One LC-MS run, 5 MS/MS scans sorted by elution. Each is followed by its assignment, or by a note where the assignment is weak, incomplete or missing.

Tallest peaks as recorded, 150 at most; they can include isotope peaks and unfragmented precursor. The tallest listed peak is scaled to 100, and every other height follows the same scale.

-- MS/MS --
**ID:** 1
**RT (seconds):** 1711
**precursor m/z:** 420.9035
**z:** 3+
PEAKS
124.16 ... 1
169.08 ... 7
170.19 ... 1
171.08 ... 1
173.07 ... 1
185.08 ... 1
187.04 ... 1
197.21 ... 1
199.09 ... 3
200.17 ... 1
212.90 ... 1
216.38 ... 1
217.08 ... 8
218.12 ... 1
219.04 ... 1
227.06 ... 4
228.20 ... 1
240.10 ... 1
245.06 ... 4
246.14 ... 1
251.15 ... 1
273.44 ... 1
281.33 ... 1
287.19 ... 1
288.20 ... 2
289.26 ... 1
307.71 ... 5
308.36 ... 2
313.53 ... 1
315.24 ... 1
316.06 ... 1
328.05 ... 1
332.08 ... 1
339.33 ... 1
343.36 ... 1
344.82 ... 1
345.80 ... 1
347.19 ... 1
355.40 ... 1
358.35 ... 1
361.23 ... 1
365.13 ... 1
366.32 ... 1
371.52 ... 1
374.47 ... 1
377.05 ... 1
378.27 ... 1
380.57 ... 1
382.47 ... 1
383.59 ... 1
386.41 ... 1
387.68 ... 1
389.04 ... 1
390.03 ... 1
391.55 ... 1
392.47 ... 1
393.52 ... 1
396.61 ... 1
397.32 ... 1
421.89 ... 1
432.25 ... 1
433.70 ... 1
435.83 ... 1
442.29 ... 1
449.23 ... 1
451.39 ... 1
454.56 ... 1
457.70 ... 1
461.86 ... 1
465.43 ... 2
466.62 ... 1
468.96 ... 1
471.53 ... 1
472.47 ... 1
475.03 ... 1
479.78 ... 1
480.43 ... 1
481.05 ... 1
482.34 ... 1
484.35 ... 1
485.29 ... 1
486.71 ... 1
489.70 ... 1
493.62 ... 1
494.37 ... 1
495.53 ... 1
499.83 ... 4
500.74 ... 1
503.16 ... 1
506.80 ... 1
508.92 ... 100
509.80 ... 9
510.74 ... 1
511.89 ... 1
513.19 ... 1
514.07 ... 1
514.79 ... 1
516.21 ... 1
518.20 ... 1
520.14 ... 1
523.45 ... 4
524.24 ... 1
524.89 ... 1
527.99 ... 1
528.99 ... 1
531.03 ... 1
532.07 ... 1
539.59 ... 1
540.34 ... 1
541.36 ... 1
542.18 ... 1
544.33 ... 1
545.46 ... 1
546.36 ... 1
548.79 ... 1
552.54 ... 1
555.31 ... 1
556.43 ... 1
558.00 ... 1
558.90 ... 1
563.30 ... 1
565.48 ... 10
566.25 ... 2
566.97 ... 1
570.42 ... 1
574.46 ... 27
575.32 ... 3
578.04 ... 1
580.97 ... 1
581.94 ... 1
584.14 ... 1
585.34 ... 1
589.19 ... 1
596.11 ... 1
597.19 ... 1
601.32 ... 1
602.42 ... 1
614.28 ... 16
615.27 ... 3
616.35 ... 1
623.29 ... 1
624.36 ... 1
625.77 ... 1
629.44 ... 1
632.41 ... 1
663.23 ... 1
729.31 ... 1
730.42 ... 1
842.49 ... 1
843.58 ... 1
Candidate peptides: unassigned

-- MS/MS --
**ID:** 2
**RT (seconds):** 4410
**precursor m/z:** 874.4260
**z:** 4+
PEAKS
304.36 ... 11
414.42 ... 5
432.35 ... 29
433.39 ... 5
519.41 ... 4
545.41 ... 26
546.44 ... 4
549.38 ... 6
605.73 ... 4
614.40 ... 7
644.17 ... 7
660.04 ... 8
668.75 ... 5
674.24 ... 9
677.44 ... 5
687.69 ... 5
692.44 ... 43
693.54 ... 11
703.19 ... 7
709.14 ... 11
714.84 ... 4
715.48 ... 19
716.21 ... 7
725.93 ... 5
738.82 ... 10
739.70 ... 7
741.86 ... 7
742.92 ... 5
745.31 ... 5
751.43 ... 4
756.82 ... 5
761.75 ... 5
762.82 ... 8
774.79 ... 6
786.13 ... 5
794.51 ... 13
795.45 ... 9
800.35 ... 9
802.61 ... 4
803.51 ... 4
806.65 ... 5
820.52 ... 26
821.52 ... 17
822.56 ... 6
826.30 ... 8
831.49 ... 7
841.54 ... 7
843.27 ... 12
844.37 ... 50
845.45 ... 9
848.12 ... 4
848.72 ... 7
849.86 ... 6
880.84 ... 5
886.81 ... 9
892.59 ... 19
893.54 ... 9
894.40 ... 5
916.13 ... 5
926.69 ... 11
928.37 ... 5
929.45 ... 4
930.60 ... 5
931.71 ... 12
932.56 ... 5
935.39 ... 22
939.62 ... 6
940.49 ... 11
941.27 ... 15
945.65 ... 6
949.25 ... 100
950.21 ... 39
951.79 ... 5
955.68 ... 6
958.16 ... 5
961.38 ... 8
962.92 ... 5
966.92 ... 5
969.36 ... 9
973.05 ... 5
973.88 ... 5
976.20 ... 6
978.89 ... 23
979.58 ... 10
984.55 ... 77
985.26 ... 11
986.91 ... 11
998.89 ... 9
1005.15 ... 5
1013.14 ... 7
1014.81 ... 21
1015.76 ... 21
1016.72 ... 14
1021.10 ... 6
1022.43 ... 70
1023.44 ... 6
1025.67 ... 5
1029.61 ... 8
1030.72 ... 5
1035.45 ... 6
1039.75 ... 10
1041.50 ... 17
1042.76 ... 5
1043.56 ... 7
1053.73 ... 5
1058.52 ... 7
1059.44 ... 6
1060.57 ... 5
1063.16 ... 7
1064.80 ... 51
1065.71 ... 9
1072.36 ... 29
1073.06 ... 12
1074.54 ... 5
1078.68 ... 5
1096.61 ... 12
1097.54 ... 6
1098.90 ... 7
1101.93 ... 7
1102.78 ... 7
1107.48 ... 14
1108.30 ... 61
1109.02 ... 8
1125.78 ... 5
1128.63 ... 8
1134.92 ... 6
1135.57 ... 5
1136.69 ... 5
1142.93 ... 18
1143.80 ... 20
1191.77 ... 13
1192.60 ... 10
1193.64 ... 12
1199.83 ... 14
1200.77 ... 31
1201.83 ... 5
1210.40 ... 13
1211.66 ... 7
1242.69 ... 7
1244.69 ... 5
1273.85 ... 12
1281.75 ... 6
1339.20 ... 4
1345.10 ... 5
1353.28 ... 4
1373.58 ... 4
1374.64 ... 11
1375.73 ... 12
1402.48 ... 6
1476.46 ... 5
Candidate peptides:
- QVLKFTLDCTHPVEDGIMDAANFEQFLQER (0.90)
Labelled peaks: y2 at 304.36, y3 at 432.35, y4 at 545.41, y5 at 692.44, y6 at 820.52, y8 at 1096.61, y10 at 1281.75, b8 at 945.65, b17^2+ at 949.25, b18^2+ at 1014.81, b19^2+ at 1072.36, b23^2+ at 1273.85, b26^3+ at 984.55, b28^3+ at 1064.80, y6-NH3 at 803.51, y9-NH3 at 1193.64, b16^2+ or b24^3+ at 892.59, y3 isotope at 433.39, y4 isotope at 546.44, y5 isotope at 693.54, y6 isotope at 821.52, y8 isotope at 1097.54

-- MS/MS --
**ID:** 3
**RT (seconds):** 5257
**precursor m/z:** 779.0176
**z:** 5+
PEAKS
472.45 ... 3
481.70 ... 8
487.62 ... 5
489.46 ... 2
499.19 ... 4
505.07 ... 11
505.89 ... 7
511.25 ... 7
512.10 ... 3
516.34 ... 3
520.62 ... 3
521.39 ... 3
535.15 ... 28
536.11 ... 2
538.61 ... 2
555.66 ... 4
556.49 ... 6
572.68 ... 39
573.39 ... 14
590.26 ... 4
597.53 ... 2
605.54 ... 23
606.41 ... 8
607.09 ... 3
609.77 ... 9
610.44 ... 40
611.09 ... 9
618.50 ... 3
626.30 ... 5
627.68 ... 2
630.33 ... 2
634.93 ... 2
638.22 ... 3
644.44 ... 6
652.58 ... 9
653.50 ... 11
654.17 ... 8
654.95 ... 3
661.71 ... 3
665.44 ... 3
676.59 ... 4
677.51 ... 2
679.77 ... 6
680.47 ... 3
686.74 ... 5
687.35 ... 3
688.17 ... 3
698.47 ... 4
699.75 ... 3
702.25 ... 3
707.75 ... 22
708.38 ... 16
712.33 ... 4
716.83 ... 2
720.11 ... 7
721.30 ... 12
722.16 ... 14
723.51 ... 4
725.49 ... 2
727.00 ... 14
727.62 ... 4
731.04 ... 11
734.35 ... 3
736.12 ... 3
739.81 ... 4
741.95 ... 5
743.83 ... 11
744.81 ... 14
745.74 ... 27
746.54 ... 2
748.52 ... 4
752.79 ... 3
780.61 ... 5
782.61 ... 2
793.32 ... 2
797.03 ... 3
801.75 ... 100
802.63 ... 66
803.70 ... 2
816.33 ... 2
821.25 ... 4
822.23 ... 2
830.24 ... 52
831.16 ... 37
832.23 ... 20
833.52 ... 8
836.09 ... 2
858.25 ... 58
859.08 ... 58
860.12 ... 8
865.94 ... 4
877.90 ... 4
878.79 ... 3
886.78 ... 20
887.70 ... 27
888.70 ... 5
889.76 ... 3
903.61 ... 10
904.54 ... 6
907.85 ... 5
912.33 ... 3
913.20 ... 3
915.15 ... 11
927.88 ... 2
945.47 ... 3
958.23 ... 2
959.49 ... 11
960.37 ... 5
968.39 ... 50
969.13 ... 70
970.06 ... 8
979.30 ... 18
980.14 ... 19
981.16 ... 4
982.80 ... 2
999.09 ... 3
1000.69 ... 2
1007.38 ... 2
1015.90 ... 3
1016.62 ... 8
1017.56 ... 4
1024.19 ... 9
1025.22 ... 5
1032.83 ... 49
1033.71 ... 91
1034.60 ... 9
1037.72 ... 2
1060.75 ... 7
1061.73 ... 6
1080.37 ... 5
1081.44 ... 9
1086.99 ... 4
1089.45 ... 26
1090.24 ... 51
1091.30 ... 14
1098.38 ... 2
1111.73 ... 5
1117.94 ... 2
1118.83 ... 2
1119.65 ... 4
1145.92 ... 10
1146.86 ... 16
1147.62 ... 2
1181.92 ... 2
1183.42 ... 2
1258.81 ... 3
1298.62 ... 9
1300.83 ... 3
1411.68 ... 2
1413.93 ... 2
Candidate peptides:
- TTSHGRVGATAAVYSAAILEYLTAEVLELAGNASKDLK (0.99)
Labelled peaks: y5 at 590.26, y9 at 903.61, y10 at 1016.62, y16^2+ at 830.24, y17^2+ at 886.78, y20^2+ at 1089.45, y21^2+ at 1145.92, b10 at 968.39, b13^2+ at 605.54, b17^2+ at 801.75, b18^2+ at 858.25, b19^3+ at 610.44, b20^2+ at 979.30, b21^3+ at 707.75, y11^2+ or y5-NH3 at 573.39, y19^2+ or y30^3+ at 1032.83, y9 isotope at 904.54, y10 isotope at 1017.56

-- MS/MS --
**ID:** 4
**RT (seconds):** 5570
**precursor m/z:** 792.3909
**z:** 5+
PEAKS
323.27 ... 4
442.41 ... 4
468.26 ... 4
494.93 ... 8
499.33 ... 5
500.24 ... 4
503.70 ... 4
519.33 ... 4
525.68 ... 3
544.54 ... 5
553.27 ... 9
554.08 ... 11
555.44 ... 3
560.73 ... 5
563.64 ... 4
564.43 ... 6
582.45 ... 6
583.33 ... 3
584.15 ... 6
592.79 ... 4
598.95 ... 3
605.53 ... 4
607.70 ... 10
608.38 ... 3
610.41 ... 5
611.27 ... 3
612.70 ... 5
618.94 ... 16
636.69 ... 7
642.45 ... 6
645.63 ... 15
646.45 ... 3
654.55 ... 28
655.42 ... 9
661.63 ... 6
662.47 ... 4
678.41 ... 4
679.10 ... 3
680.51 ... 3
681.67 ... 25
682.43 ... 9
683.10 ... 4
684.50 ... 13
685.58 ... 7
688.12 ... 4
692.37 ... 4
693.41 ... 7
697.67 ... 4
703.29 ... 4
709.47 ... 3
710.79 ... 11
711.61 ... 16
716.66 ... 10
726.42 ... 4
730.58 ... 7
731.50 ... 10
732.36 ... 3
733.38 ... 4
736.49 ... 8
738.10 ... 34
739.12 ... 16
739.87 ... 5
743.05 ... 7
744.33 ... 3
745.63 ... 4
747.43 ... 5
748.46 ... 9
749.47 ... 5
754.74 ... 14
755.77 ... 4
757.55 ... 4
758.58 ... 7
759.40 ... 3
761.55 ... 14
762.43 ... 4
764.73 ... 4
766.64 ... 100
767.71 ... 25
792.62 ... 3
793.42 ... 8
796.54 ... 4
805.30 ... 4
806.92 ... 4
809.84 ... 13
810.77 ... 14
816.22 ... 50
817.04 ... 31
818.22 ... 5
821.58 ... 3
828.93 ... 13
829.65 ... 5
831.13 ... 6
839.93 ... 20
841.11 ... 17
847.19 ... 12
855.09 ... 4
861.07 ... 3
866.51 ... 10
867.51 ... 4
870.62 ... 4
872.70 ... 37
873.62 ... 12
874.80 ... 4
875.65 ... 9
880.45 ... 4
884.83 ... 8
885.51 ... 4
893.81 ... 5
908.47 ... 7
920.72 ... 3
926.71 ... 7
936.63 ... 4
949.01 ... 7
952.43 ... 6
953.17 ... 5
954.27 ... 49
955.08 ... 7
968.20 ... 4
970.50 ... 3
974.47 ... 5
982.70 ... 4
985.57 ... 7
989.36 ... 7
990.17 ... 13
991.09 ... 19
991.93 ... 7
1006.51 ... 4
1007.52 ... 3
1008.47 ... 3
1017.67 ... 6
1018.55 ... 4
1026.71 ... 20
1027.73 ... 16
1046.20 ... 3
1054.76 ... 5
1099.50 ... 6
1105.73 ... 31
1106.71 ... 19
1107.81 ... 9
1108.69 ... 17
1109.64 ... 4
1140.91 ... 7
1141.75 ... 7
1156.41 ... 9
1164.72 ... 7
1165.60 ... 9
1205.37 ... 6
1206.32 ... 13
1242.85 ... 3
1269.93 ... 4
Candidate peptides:
- TDLRFQSSAVMALQEACEAYLVGLFEDTNLCAIHAK (0.90)
Labelled peaks: y9 at 970.50, y13^2+ at 738.10, y14^2+ at 766.64, y15^2+ at 816.22, y16^2+ at 872.70, y17^2+ at 954.27, y20^2+ at 1105.73, y24^3+ at 884.83, b9 at 1006.51, b10^2+ at 553.27, b11^2+ at 618.94, b12^2+ at 654.55, b13^2+ at 710.79, b18^2+ at 991.09, b19^2+ at 1026.71, b9 isotope at 1007.52

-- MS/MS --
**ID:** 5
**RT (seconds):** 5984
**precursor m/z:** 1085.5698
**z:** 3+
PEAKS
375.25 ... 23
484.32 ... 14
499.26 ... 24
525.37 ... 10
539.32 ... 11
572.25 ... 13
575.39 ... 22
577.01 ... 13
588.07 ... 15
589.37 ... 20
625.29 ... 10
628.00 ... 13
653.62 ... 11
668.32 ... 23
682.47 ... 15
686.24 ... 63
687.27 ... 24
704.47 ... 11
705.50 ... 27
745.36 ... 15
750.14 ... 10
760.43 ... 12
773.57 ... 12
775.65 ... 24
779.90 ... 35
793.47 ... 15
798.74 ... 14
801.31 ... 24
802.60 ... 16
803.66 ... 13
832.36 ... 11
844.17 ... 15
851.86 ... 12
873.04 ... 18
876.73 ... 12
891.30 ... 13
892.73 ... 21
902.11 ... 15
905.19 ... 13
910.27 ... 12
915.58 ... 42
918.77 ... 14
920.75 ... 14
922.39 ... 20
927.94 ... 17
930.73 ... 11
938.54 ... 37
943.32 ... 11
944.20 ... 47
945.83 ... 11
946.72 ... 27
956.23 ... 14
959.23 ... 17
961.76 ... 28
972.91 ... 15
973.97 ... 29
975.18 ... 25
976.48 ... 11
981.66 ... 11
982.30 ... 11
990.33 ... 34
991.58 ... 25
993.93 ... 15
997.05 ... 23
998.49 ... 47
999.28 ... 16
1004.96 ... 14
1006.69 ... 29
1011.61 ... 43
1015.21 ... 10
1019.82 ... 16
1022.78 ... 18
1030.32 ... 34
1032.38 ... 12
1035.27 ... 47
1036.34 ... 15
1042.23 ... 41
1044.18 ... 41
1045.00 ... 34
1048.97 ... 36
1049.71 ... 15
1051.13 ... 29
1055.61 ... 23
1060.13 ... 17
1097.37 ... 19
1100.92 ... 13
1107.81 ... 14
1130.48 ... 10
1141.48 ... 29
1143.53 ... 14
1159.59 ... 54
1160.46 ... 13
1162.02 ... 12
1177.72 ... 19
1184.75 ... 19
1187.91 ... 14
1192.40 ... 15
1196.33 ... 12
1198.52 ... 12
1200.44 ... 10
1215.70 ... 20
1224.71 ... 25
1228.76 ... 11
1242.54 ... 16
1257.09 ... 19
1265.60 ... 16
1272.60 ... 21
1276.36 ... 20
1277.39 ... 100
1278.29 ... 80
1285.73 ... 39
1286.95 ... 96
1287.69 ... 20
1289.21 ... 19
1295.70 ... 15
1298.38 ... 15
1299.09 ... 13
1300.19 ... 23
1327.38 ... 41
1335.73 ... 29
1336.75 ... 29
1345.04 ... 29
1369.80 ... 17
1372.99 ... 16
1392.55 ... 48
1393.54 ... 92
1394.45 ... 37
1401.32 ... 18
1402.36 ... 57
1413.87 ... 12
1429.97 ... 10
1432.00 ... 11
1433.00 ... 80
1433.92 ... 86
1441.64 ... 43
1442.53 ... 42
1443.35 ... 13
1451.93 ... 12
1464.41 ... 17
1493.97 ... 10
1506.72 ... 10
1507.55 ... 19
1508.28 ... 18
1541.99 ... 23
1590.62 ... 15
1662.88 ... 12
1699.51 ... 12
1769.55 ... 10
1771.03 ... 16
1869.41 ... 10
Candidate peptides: unknown

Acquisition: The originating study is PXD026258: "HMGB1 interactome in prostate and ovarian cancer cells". organism=Homo sapiens. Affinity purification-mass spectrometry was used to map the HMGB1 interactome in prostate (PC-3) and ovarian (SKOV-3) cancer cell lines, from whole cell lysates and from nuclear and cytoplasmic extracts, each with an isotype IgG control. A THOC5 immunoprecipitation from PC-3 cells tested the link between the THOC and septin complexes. Sample conditions: material: cancer cells. The enzyme used for digestion was trypsin. Spectra from LTQ Orbitrap Velos, fragmentation method CID. MS2 resolution: low (0.5 m/z tolerance).